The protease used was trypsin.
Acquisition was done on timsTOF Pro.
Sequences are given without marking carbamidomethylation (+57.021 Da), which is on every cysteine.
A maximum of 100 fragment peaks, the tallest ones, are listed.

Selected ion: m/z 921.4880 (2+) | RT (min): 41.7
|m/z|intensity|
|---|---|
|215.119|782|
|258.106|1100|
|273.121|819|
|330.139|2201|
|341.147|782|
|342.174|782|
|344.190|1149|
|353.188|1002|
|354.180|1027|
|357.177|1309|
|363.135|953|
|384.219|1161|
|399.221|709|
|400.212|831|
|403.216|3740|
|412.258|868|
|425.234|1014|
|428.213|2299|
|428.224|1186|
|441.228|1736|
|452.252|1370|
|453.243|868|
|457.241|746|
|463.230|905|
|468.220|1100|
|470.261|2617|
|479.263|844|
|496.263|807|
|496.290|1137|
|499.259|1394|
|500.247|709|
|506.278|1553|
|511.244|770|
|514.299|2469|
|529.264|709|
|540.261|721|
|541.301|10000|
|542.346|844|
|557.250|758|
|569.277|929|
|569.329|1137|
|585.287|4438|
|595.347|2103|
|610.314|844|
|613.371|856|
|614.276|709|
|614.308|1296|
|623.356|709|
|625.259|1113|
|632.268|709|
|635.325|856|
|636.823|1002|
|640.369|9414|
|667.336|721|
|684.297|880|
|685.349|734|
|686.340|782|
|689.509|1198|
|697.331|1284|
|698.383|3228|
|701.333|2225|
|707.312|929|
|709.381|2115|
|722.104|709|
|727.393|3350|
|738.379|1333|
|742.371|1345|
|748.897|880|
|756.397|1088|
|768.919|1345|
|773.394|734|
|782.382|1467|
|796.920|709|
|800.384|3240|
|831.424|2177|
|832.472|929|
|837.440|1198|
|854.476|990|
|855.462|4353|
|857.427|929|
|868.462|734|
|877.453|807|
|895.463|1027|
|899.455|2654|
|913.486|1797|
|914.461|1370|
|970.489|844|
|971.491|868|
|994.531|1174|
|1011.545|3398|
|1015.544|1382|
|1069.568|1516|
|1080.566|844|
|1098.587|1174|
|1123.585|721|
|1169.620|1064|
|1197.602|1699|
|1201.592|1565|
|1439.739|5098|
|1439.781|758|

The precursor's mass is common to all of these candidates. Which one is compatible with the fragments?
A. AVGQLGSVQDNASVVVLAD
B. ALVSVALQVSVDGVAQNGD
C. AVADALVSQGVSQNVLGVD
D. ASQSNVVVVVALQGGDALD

Option C.

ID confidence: 0.99
What each peak is:
m/z 403.216: y(4)
m/z 831.424: y(8)
m/z 357.177: b(4)
m/z 428.213: b(5)
m/z 541.301: b(6)
m/z 640.369: b(7)
m/z 727.393: b(8)
m/z 855.462: b(9)
m/z 1011.545: b(11)
m/z 1098.587: b(12)
m/z 1439.739: b(15)
m/z 970.489: y(10)-NH3
m/z 709.381: b(8)-H2O
m/z 837.440: b(9)-H2O
m/z 895.463: b(10)-NH3
m/z 994.531: b(11)-NH3
m/z 1080.566: b(12)-H2O
m/z 258.106: internal-ADA
m/z 273.121: internal-SQG
m/z 330.139: internal-SQN
m/z 342.174: internal-QNV
m/z 399.221: internal-DALV
m/z 971.491: y(10)-NH3 M+1